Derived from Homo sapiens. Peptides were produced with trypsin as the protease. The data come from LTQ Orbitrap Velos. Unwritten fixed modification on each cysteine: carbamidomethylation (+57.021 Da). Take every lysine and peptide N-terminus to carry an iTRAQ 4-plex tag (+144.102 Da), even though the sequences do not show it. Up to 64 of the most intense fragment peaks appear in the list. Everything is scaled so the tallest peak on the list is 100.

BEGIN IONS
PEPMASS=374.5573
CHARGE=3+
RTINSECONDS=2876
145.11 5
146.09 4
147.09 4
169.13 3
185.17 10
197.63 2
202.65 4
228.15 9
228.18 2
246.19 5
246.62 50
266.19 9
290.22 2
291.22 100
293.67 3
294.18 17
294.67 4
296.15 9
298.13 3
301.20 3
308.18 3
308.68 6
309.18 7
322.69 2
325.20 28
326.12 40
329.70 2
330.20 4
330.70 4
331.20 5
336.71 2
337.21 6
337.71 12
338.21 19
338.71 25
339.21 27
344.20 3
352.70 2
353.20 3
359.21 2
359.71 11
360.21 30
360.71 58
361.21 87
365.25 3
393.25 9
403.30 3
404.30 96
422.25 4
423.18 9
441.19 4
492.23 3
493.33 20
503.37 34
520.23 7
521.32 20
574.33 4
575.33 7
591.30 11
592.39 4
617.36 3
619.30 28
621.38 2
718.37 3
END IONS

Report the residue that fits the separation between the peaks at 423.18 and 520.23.
The observed gap, 97.05, agrees with the residue mass of proline (P), 97.05.

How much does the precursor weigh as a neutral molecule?
1120.650 Da. Working: subtract the proton mass 1.00728 from the m/z, then multiply by 3.

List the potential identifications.
T[Phospho]PPVVIK
P(correct): 99%
Close rivals: n/a

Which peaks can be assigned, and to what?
{"tag ion": 145.11, "y2++": 202.65, "y6+++": 266.19, "y1": 291.22, "int(PPV)": 294.18, "a1": 298.13, "b2-H3PO4": 325.20, "b1": 326.12, "int(PPVV)": 393.25, "y2": 404.30, "b3-H3PO4": 422.25, "b2": 423.18, "a3": 492.23, "y3": 503.37, "b3": 520.23, "b4-H3PO4": 521.32, "a4": 591.30, "b4": 619.30, "b5": 718.37}